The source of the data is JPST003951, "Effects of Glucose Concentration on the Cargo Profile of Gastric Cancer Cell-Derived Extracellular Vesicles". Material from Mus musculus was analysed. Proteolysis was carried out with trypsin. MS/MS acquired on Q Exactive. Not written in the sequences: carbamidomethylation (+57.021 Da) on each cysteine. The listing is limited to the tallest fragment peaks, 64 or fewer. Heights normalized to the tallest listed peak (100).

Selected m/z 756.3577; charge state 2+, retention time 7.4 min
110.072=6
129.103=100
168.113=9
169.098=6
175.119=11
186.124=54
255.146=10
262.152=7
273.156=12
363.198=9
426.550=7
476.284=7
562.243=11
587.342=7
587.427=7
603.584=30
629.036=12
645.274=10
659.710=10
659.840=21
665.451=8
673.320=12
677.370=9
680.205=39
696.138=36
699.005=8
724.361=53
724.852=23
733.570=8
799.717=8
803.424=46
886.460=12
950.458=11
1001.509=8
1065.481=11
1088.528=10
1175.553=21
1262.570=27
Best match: GKSSSDM(+15.99)PETITSR (0.99)
Monoisotopic mass: 1510.6933 Da
Precursor mass error: +5.0 ppm
Matched intensity: 36%
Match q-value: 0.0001
Neutral mass: 1510.701 Da
Order not fixed by the main ion series: G1-K2, P8-T10
Fragment assignments:
- b2, 186.124
- y7, 803.424
- y11-CH4SO, 1175.553
- y8-CH4SO, 886.460
- b3, 273.156
- y1, 175.119
- b6, 562.243
- y8, 950.458
- y9, 1065.481
- b3-H2O, 255.146
- y10-CH4SO, 1088.528
- b2-H2O, 168.113
- y3, 363.198
- y4, 476.284
- y2, 262.152
- b2-NH3, 169.098